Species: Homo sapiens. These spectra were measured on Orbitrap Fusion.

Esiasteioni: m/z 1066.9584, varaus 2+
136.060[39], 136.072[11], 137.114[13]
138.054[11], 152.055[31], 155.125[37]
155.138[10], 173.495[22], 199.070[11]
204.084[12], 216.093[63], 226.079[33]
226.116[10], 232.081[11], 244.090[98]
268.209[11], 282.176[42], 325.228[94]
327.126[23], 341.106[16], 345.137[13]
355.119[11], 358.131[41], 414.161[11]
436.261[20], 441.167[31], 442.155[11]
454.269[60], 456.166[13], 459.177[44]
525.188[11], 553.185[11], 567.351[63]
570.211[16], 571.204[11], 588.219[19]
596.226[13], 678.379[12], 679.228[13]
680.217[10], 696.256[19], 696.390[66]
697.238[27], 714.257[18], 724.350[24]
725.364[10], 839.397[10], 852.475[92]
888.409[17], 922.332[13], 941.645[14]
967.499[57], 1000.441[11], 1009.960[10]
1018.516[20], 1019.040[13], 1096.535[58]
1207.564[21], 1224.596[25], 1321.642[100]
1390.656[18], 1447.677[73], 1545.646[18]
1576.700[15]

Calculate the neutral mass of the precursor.
2131.902 Da = 2 × (m/z − 1.00728).

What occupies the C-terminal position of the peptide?
Lysine, K.

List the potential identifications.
{"NENTEGS(+79.97)PQEDGVELEGLK(+8.01)": "firm"}

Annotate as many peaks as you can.
137.114 [y1-H2O]; 155.125 [y1]; 216.093 [a2]; 226.079 [b2-H2O]; 226.116 [PQ internal]; 244.090 [b2]; 268.209 [y2]; 325.228 [y3]; 327.126 [ENT-H2O internal]; 341.106 [b3-NH3]; 345.137 [ENT internal]; 358.131 [b3]; 436.261 [y4-H2O]; 441.167 [b4-H2O]; 442.155 [b4-NH3]; 454.269 [y4]; 459.177 [b4]; 567.351 [y5]; 570.211 [b5-H2O]; 571.204 [b5-NH3]; 588.219 [b5]; 678.379 [y6-H2O]; 696.390 [y6]; 714.257 [b7-H3PO4]; 724.350 [y14-H3PO4++]; 839.397 [y16-H3PO4++]; 852.475 [y8]; 967.499 [y9]; 1096.535 [y10]; 1207.564 [y11-NH3]; 1224.596 [y11]; 1321.642 [y12]; 1390.656 [y13-H3PO4]; 1447.677 [y14-H3PO4]; 1545.646 [y14]; 1576.700 [y15-H3PO4]

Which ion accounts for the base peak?
The peak at m/z 1321.642 belongs to y12, i.e. the last 12 residues (PQEDGVELEGLK), charge 1+.

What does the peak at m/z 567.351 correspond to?
That peak, m/z 567.351, is y5: the last 5 residues (LEGLK), charge 1+.

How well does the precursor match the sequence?
The mass error is -0.7 ppm, as the calculated m/z is 1066.9592.